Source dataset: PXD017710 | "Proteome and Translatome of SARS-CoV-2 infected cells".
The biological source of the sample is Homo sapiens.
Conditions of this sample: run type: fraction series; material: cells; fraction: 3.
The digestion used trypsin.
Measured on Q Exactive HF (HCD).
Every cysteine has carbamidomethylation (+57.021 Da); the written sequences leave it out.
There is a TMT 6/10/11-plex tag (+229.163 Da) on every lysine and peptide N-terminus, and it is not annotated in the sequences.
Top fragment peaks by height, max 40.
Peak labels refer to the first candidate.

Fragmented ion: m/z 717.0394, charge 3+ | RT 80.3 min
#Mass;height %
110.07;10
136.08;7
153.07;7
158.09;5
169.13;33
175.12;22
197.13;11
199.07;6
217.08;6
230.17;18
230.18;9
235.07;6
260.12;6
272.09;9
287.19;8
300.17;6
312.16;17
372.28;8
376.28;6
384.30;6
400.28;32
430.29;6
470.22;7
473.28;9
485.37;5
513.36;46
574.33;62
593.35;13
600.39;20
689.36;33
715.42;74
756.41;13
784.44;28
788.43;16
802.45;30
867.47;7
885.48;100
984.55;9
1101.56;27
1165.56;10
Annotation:
158.09	y1-NH3
169.13	internal-VP-CO
175.12	y1
197.13	internal-VP
199.07	internal-TD-H2O
217.08	internal-TD
230.17	whole tag
235.07	internal-SM[+15.9949]
287.19	b1
300.17	y3-NH3
312.16	internal-DVP
372.28	a2
400.28	b2
470.22	internal-PVDTG
473.28	y5
485.37	a3
513.36	b3
574.33	y6
600.39	b4
689.36	y7
715.42	b5
784.44	b6-H2O
788.43	y8
802.45	b6
867.47	y9-H2O
885.48	y9
984.55	y10
1101.56	b9-CH4SO
1165.56	b9
Proposed sequence: GLLSDSM[+15.9949]TDVPVDTGVAAR
Match probability: 0.99
Chemical formula: C87[13C]4H154N23[15N]O33S
Calculated mass: 2148.0935 Da
Precursor mass error: +1.3 ppm
Intensity explained: 88%
Bonds covered: 13 of 18
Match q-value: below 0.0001
Protein's organism: Homo sapiens
Measured neutral mass: 2148.096 Da